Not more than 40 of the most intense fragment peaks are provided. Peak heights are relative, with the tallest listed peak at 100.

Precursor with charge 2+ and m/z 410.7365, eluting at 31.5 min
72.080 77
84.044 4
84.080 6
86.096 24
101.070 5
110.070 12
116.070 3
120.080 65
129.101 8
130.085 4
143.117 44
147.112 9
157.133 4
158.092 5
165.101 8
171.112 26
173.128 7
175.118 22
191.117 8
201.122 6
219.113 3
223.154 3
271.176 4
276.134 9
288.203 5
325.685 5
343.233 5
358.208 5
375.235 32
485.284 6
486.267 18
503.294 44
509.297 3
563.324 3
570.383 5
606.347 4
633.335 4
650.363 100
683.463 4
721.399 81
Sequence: VAFQSIR
Estimated probability: 99%
Error: -2.2 ppm; Share of listed intensity explained: 88%; Cleavages seen: 6 of 6; Source protein: Noc2p family protein (TGME49_260320, S8F1C8); Organism: Toxoplasma gondii; Stretches of unproven order: none
Fragment matches: 175.118: y1, 288.203: y2, 375.235: y3, 503.294: y4, 650.363: y5, 325.685: y5^2, 721.399: y6, 171.112: b2, 158.092: y1-NH3, 271.176: y2-NH3, 358.208: y3-NH3, 485.284: y4-H2O, 486.267: y4-NH3, 633.335: y5-NH3, 143.117: a2, 173.128: internal SI-CO, 191.117: internal AF-CO, 201.122: internal SI, 219.113: internal AF, 276.134: internal FQ, 72.080: V immonium, 84.044: Q-NH3 immonium, 86.096: L/I immonium, 101.070: Q immonium, 120.080: F immonium

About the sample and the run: The origin of the sample is Toxoplasma gondii ME49. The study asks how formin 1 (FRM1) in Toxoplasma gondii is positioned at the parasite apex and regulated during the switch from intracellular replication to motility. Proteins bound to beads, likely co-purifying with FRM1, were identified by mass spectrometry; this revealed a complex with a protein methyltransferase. Conditions of this sample: strain: ME49; extract: in-gel tryptic digest. The proteins underwent trypsin digestion. The instrument in this experiment was Orbitrap Eclipse.